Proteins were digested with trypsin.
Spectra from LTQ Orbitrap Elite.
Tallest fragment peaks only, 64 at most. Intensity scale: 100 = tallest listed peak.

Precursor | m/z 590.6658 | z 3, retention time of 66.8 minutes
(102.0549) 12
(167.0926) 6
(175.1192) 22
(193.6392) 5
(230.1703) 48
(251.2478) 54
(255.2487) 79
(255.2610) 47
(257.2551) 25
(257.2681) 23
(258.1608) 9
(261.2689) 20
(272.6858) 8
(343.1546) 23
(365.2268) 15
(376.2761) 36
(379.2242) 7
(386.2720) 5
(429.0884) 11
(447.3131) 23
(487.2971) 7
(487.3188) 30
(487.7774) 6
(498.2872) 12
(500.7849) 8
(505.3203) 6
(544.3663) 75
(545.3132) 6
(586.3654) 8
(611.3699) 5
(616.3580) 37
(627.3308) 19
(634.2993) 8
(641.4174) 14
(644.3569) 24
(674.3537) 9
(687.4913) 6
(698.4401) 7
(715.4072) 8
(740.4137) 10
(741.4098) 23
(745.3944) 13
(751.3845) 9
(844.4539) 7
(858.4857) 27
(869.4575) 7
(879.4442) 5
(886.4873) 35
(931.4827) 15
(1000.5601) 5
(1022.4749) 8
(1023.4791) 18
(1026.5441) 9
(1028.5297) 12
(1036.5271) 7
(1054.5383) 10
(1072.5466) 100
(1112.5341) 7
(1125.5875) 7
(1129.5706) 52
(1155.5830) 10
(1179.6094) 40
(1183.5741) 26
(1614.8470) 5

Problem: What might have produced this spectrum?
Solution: (+229.16)-RELEEADGPPAK(+229.16)
Probability correct: 99%
Runners-up: none

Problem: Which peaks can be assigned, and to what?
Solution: 102.05 is Imm-E; 193.64 is b1^2; 230.17 is whole tag; 258.16 is b2^2; 272.69 is y3^2; 376.28 is y1; 379.22 is b4^2; 386.27 is b1; 447.31 is y2; 487.32 is a2; 498.29 is b2-NH3; 544.37 is y3; 611.37 is b3-NH3; 641.42 is y4; 698.44 is y5; 740.41 is b4-NH3; 858.49 is a5; 869.46 is b5-NH3; 886.49 is b5; 1054.54 is b7-H2O; 1072.55 is b7; 1112.53 is b8-NH3; 1129.57 is b8

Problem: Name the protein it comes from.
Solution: Small RNA binding exonuclease protection factor La (A0A3Q2EHP2), residues 381 to 392.

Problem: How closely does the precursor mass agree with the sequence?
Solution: Error +1.7 ppm vs. calculated m/z 590.6648.